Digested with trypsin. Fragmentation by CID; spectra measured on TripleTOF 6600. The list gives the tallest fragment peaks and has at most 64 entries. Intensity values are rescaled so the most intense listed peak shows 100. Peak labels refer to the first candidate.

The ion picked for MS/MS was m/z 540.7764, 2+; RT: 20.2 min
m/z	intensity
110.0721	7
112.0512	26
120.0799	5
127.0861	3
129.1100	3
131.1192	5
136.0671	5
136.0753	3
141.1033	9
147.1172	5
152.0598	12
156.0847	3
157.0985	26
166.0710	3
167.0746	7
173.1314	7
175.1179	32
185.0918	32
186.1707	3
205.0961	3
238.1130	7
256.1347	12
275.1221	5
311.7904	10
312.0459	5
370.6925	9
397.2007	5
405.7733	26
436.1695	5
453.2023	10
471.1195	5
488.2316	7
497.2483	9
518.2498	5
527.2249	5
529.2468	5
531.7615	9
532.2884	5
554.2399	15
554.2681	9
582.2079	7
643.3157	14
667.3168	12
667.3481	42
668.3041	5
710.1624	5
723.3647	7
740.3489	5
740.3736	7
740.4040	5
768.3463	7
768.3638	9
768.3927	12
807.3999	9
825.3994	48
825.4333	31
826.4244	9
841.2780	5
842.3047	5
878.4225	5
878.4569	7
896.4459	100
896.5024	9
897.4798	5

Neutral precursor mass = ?
With 1.00728 as the proton mass, (m/z − 1.00728) × 2 = 1079.538 Da.

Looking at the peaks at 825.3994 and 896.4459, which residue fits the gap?
A difference of 71.0465 is observed; it matches alanine (A), residue mass 71.0371.

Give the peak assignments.
175.1179 y1 +R, 453.2023 y3 +YD, 667.3481 y5 +LT, 768.3927 y6 +T, 825.3994 y7 +G, 896.4459 y8 +A, 497.2483 y9^2+ +P, 185.0918 b2 +SP, 807.3999 y7-H2O, 878.4225 y8-H2O, 157.0985 a2, 531.7615 precursor-H2O^2+, 136.0753 immonium Y

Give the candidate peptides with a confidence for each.
SPAGTLTYDR - firm

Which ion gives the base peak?
Identity of m/z 896.4459: y8 - the last 8 residues (AGTLTYDR), charge 1+.